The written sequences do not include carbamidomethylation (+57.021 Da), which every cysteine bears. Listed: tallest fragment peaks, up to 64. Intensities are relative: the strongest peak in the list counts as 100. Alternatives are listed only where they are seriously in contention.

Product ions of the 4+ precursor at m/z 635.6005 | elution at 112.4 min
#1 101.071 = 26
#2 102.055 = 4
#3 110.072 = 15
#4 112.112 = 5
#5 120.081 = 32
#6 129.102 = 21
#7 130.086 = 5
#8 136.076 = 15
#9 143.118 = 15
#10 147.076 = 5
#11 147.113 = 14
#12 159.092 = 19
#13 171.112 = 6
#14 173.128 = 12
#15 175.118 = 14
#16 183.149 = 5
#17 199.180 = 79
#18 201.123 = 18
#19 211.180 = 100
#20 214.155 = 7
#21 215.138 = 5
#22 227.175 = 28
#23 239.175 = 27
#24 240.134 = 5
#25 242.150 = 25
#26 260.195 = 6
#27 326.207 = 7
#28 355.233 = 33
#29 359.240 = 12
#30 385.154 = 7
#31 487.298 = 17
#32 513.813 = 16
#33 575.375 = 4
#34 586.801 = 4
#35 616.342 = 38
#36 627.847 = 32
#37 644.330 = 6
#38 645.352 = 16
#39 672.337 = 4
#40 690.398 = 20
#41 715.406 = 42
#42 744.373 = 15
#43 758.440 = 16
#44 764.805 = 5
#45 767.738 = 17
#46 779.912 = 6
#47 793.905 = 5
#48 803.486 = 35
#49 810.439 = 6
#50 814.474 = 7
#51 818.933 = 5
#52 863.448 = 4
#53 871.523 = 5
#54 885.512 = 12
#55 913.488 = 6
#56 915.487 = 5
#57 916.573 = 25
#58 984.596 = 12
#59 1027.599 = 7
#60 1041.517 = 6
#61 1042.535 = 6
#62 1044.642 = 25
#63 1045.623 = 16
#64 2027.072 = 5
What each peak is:
imm Q: 101.07
imm E: 102.06
imm H: 110.07
a1: 112.11
y1: 175.12
a2: 211.18
b2: 239.18
b3: 326.21
y3: 359.24
y4: 487.30
y5: 616.34
y6: 715.41
y20^3: 767.74
y7: 814.47
y14^2: 818.93
b15^2: 863.45
y8: 885.51
y18-NH3^2: 1042.54
Possible identities:
  (+26.02)-LVSLVDHLHLEKDEAVVEQIAR, 0.35
  anything else, 0.65
Measured neutral mass: 2538.373 Da

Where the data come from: The sample originates from Mus musculus. Sample details: strain: E14 embryonic stem cells; material: nuclear extract; genotype: endogenous N-terminal FLAG-HA-tagged Kat6b; treatment: FLAG affinity purification, bait KAT6B; extract: anti-FLAG pull-down eluate, in-gel trypsin digest. Digestion of the proteins employed trypsin. Which instrument and fragmentation? Orbitrap Fusion Lumos and HCD.